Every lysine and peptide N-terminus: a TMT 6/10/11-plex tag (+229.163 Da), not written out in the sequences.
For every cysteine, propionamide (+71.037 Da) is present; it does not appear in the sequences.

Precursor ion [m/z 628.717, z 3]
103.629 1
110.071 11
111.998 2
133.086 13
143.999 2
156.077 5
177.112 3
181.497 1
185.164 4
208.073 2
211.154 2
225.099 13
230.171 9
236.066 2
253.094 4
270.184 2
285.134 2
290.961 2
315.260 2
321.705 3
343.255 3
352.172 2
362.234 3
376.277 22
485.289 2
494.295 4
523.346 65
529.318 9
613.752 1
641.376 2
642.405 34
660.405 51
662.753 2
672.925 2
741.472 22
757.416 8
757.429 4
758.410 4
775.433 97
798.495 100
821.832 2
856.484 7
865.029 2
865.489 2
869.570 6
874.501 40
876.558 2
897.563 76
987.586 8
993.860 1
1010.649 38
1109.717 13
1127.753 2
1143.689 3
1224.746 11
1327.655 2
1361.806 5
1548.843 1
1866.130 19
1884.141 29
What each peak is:
m/z 376.277: y1
m/z 523.346: y2
m/z 660.405: y3
m/z 775.433: y4
m/z 874.501: y5
m/z 987.586: y6
m/z 494.295: y6++
m/z 343.255: b1
m/z 529.318: b3
m/z 642.405: b4
m/z 741.472: b5
m/z 798.495: b6
m/z 897.563: b7
m/z 1010.649: b8
m/z 1109.717: b9
m/z 1224.746: b10
m/z 1361.806: b11
m/z 758.410: y4-NH3
m/z 315.260: a1
m/z 869.570: a7
m/z 1884.141: precursor
m/z 225.099: internal-N[+0.9840]H-CO
m/z 253.094: internal-N[+0.9840]H
m/z 270.184: internal-LVG
m/z 285.134: internal-HF
m/z 110.071: imm(H)
m/z 230.171: cleaved tag
ID: IGELVGVLVN[+0.9840]HFK, near certain
Mods: deamidation on N10 | Share of listed intensity explained: 86% | Bonds covered: 11 of 12 | Order not shown by the fragments: G2-E3

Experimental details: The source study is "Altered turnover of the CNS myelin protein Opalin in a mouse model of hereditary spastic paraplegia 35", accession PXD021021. The biological source of the sample is Mus musculus. The study asks how loss of fatty acid 2-hydroxylase (FA2H), the cause of spastic paraplegia 35, changes the protein make-up of central nervous system myelin. Brain myelin from wild-type and FA2H knockout mice aged 6, 13 and 17 months was compared by TMT-labelled quantitative proteomics. Myelin purified from brain by sucrose gradient; acetone precipitation, DTT reduction, acrylamide alkylation, trypsin digestion, TMTsixplex labelling, OFFGEL fractionation (12 fractions), StageTip desalting; Easy-nLC C18 60 min gradient, Orbitrap Velos HCD top10. Sample details: material: brain myelin; mixed conditions: wild type and FA2H knockout at 6, 13 and 17 months. Cleaved with trypsin. The peptides were measured on LTQ Orbitrap Velos. The software merged each recognised isotope cluster into one peak at charge 1.